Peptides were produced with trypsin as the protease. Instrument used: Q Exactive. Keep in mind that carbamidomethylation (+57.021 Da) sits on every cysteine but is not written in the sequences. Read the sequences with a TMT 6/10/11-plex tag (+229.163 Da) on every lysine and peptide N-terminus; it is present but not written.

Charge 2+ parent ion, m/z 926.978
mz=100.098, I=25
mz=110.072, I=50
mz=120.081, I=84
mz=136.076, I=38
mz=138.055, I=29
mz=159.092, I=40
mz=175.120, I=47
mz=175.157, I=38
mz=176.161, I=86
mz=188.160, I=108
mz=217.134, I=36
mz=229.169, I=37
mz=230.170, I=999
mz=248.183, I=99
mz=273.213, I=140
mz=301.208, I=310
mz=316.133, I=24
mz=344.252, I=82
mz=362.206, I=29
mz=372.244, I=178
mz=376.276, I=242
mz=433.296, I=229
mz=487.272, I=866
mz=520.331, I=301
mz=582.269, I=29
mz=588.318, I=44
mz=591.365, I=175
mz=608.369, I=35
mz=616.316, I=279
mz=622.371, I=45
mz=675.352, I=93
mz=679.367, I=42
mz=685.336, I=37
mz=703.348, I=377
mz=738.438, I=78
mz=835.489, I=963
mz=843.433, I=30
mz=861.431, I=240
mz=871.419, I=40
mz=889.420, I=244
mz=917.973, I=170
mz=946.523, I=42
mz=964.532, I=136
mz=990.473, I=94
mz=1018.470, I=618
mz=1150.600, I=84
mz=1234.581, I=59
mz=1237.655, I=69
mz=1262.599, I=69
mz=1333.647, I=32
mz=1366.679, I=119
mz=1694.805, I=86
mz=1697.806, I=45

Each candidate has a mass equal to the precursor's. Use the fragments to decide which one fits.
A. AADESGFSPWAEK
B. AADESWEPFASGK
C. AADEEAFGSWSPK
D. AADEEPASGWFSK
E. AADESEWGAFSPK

Answer: B
How many b and y ions does each candidate match? 10 for A, 19 for B, 7 for C, 7 for D and 11 for E.

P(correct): 99%
Marked peaks: 376.276 y1, 433.296 y2, 520.331 y3, 591.365 y4, 738.438 y5, 835.489 y6, 964.532 y7, 1150.600 y8, 1237.655 y9, 1366.679 y10, 301.208 b1, 372.244 b2, 487.272 b3, 616.316 b4, 703.348 b5, 889.420 b6, 1018.470 b7, 1262.599 b9, 1333.647 b10, 946.523 y7-H2O, 685.336 b5-H2O, 871.419 b6-H2O, 273.213 a1, 344.252 a2, 588.318 a4, 675.352 a5, 861.431 a6, 990.473 a7, 917.973 parent-H2O^2, 120.081 imm(F), 159.092 imm(W), 230.170 cleaved tag